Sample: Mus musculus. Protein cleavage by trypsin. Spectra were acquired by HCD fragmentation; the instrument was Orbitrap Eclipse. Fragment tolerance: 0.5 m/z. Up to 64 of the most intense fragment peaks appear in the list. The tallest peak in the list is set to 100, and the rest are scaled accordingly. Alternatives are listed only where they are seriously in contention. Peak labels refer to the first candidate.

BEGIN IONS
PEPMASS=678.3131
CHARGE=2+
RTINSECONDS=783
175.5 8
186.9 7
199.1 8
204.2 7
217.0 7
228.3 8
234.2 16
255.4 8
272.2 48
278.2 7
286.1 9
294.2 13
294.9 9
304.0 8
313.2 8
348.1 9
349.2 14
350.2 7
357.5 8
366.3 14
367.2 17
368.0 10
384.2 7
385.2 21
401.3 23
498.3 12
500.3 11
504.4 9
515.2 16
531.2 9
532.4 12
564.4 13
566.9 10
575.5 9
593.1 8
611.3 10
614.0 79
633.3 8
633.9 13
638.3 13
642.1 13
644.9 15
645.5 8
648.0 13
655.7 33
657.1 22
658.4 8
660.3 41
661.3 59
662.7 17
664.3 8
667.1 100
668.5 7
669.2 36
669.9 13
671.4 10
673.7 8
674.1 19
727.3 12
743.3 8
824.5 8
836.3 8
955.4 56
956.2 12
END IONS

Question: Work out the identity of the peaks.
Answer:
272.2  y2 +PR
727.3  y6
614.0  y10++
286.1  b2 +ER
500.3  b4 +DV
743.3  b6 +EN
498.3  y4-H2O
611.3  b5-H2O
401.3  y3 or b3
955.4  y8 or b8
669.2  parent-H2O++

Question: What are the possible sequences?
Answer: {"ERDVENPDEPR": "very high"}

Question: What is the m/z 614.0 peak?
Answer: The peak at m/z 614.0 comes from y10++, that is, the last 10 residues (RDVENPDEPR), charge 2+.

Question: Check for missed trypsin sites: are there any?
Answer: Yes, 1; the enzyme did not cut after R2.

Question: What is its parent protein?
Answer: Rab3 GTPase-activating protein non-catalytic subunit (Rab3gap2, Q8BMG7), residues 960 to 970.